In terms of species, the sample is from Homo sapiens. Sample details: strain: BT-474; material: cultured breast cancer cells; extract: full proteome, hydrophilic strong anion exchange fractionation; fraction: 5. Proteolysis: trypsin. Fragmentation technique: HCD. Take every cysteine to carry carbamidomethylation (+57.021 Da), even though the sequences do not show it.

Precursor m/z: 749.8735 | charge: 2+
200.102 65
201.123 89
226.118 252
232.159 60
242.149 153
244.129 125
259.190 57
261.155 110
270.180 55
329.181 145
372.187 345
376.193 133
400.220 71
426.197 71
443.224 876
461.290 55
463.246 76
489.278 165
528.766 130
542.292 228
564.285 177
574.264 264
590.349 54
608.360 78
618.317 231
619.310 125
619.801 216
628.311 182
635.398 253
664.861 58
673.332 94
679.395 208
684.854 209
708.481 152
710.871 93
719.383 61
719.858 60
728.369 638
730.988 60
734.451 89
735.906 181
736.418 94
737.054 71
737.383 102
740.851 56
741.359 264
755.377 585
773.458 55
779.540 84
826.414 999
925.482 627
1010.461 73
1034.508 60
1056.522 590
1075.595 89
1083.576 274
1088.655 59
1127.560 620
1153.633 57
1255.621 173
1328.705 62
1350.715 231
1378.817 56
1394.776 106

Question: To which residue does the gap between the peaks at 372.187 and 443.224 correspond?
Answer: Gap 71.037: alanine (A), residue mass 71.037.

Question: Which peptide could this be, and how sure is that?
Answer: [+43.0058]-SLQAMVAHELSNR, 0.99

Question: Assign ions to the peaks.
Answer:
m/z 200.102: internal QA
m/z 201.123: internal LS
m/z 226.118: b2-H2O
m/z 242.149: internal LQ
m/z 244.129: b2
m/z 372.187: b3
m/z 376.193: y3
m/z 426.197: b4-NH3
m/z 443.224: b4
m/z 463.246: y8^2
m/z 489.278: y4
m/z 528.766: y9^2
m/z 564.285: y10^2
m/z 574.264: b5
m/z 618.317: y5
m/z 619.310: y11-H2O^2
m/z 619.801: y11-NH3^2
m/z 628.311: y11^2
m/z 673.332: b6
m/z 684.854: y12^2
m/z 741.359: precursor-NH3^2
m/z 755.377: y6
m/z 826.414: y7
m/z 925.482: y8
m/z 1010.461: b9
m/z 1056.522: y9
m/z 1127.560: y10
m/z 1255.621: y11

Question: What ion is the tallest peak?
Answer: m/z 826.414, ion y7, the last 7 residues (AHELSNR), charge 1+.

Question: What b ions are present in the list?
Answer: b2, b3, b4, b5, b6 and b9.

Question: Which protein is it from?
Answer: Ceramide-1-phosphate transfer protein (CPTP, Q5TA50), residues 78 to 90.